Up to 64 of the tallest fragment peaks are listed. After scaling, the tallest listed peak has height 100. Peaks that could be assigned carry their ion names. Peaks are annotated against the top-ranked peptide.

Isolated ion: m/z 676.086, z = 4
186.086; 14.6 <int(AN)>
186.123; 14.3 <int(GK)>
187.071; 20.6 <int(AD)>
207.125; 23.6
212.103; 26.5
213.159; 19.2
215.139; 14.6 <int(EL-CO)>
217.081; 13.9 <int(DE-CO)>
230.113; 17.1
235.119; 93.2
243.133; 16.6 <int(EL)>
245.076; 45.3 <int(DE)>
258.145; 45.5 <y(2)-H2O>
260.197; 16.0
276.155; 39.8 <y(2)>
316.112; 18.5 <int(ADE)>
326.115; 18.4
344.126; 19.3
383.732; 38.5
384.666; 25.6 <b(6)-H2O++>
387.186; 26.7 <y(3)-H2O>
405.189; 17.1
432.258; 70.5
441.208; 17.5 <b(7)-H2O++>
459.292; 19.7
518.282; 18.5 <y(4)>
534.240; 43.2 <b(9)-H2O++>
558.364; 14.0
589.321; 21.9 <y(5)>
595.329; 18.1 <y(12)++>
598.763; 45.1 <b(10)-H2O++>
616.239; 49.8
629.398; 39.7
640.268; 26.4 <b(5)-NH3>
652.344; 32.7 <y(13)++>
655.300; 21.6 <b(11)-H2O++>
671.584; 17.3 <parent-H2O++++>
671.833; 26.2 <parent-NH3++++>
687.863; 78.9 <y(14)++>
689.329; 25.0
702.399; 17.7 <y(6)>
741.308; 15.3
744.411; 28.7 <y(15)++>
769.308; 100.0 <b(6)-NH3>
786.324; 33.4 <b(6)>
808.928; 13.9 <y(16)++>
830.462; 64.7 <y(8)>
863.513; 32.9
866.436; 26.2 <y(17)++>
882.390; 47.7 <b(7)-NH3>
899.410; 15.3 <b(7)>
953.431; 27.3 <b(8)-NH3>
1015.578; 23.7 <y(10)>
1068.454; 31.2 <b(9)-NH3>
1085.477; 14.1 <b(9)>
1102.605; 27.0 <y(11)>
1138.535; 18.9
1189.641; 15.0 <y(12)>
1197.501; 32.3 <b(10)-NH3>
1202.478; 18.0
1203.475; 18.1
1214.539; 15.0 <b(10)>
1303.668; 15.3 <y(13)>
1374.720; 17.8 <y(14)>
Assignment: QQERDELADEIANSSGKGALALEEK
Match probability: 0.99
Mods: none
Chemical formula: C111H185N33O45
Calculated monoisotopic mass: 2700.3202 Da
Precursor neutral mass: 2700.315 Da
Order not shown by the fragments: Q1-E6, G16-K17, G18-A19, L22-E23, E24-K25

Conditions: The sample was taken from Homo sapiens. Peptides were fragmented with HCD.